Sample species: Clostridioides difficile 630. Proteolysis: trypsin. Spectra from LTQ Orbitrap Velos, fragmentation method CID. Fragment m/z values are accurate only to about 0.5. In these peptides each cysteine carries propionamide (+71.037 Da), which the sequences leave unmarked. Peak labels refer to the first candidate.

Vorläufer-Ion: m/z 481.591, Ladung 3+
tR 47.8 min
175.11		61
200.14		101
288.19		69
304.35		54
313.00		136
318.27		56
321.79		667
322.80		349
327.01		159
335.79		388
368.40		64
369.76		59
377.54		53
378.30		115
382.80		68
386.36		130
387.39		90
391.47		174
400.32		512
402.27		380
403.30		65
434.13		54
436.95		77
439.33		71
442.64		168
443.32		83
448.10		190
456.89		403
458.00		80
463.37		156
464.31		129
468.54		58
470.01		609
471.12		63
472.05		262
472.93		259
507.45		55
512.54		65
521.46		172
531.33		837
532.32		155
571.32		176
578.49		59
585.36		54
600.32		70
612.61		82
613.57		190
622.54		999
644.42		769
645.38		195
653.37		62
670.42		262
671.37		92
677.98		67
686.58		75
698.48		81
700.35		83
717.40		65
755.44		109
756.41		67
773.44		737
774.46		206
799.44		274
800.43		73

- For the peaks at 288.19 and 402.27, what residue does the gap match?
  The spacing comes out at 114.08. That corresponds to asparagine (N), residue mass 114.04.

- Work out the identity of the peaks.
  - y1, 175.11
- y2, 288.19
- y3, 402.27
- y4, 531.33
- y5, 644.42
- y6, 773.44
- y7(2+), 436.95
- y10(2+), 622.54
- y11(2+), 686.58
- b2, 200.14
- b5, 571.32
- b6, 670.42
- b6(2+), 335.79
- b7, 799.44
- b7(2+), 400.32
- b8(2+), 456.89
- b9(2+), 521.46
- b10(2+), 578.49
- y6-H2O, 755.44
- b6-NH3, 653.37
- b7-H2O(2+), 391.47
- y3 isotope, 403.30
- y4 isotope, 532.32
- y5 isotope, 645.38
- b6 isotope, 671.37
- y6 isotope, 774.46
- b7 isotope, 800.43

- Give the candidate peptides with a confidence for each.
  {"AQKNEVELENIR": "99%"}